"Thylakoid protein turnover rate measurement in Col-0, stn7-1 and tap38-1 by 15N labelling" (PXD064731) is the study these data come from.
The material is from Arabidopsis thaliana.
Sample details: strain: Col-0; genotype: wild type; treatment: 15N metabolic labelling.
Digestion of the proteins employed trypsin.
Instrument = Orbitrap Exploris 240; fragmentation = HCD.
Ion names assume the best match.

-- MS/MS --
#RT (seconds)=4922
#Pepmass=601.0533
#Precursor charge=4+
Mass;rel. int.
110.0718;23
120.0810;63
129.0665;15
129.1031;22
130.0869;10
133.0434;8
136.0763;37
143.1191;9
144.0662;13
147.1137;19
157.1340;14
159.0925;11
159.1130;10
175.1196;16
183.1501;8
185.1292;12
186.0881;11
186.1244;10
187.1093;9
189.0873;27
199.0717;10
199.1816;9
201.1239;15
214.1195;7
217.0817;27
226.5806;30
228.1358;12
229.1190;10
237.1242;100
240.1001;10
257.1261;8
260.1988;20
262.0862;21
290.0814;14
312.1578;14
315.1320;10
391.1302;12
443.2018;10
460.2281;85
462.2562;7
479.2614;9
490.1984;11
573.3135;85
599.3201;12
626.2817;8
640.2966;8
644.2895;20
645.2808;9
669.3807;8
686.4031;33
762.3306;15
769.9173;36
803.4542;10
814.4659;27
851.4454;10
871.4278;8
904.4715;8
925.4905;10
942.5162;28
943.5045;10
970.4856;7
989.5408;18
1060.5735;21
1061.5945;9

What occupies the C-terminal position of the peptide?
It is arginine (R).

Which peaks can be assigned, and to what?
y1 +R 175.1196
y4 +GNN 460.2281
y5 +L 573.3135
y6 +L 686.4031
y7 +Q 814.4659
y8 +Q 942.5162
b2 +DT 217.0817
b6 644.2895
b8 +IN 871.4278
b9 +V 970.4856
y4-NH3 443.2018
y6-NH3 669.3807
y8-NH3 925.4905
b2-H2O 199.0717
b3-H2O 312.1578
b6-H2O 626.2817
a2 189.0873
int. GQE 315.1320
int. TC[Carbamidomethyl]E 391.1302
int. VTC[Carbamidomethyl]E 490.1984
Imm-C(cam) 133.0434

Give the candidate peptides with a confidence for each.
DTLGQEINVTC[Carbamidomethyl]EVQQLLGNNR
Assignment confidence: 0.99
Further peaks fit a co-eluting peptide: TYDLLHAWDIISDIK, 3+, precursor 601.65. Ions: y1 147.1137, y2 260.1988, y4 462.2562, y7 803.4542, y8 989.5408, y9 1060.5735